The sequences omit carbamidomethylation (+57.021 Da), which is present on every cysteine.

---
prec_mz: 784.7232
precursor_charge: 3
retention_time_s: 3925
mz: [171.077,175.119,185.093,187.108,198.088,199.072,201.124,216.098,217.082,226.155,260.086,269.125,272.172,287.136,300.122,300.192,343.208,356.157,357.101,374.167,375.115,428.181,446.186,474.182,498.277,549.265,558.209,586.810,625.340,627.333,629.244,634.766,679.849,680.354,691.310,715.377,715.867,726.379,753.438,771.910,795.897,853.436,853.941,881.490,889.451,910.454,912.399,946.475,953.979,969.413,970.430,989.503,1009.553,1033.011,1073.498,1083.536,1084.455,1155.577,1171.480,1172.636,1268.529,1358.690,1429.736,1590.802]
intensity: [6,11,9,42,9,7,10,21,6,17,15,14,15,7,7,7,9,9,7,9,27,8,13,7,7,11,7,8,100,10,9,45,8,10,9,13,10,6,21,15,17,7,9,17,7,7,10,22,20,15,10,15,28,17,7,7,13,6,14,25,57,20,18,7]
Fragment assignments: [(175.12, "y1"), (269.13, "b3-H2O"), (272.17, "y2"), (287.14, "b3"), (343.21, "y3"), (356.16, "b4-H2O"), (374.17, "b4"), (586.81, "y10^2+"), (625.34, "y6"), (679.85, "y11^2+"), (680.35, "y11^2+ iso1"), (715.38, "y12^2+"), (753.44, "y7"), (771.91, "y13^2+"), (853.44, "y14^2+"), (853.94, "y14^2+ iso1"), (881.49, "y8"), (1009.55, "y9"), (1155.58, "y10-NH3"), (1172.64, "y10"), (1358.69, "y11"), (1429.74, "y12")]
First choice: ASQSVSSYLAWYQQKPGQAPR [90%]
Molecular formula: C105H158N30O32 | Matched intensity: 40% | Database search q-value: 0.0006 | Stretches of unproven order: A1-Q3, V5-S7, P16-Q18

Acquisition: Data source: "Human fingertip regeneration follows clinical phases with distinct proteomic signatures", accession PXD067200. Sample organism: Homo sapiens. Conditions of this sample: material: wound fluid; clinical group: fingertip amputation wound; treatment: silicone finger cap. The proteins had been digested by trypsin. The data come from Q Exactive HF.